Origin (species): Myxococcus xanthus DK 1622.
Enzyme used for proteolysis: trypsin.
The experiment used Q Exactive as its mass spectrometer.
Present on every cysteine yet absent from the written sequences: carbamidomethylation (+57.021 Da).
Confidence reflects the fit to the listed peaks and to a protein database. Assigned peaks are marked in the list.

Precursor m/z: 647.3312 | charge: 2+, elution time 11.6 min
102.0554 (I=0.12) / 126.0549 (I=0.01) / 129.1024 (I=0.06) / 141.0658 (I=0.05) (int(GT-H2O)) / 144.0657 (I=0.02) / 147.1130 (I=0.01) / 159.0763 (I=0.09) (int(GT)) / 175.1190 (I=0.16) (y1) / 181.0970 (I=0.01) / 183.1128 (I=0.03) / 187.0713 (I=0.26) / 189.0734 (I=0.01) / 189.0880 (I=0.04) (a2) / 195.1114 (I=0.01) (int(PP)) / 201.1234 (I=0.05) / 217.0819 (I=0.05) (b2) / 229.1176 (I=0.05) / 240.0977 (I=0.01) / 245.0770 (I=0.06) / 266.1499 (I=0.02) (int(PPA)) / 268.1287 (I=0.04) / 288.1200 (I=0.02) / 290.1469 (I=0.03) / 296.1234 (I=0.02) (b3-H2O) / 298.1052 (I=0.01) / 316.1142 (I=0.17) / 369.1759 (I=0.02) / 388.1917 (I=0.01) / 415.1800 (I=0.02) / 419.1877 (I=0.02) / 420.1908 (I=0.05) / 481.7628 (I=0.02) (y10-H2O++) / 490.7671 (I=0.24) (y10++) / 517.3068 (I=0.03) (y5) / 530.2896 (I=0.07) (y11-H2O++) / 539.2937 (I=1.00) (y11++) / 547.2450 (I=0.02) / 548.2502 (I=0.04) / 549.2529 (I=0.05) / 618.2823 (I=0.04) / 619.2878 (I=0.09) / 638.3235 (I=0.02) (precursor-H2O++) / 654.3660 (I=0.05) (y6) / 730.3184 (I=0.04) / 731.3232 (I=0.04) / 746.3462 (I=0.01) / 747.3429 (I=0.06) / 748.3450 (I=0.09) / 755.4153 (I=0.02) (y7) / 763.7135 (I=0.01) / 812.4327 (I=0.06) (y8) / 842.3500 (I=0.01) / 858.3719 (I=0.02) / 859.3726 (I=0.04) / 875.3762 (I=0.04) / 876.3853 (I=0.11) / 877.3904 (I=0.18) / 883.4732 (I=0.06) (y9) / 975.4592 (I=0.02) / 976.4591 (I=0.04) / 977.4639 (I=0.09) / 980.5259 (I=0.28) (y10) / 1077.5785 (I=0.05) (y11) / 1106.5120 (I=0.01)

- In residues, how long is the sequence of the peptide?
  It has 13 residues.

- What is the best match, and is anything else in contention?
  1. DTPPAGTHATAVR 99%

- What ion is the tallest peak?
  The peak at m/z 539.2937 is the ion y11++, which here means the last 11 residues (PPAGTHATAVR), charge 2+.

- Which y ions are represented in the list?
  y1, y5, y6, y7, y8, y9, y10 and y11.

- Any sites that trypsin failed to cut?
  No site was missed.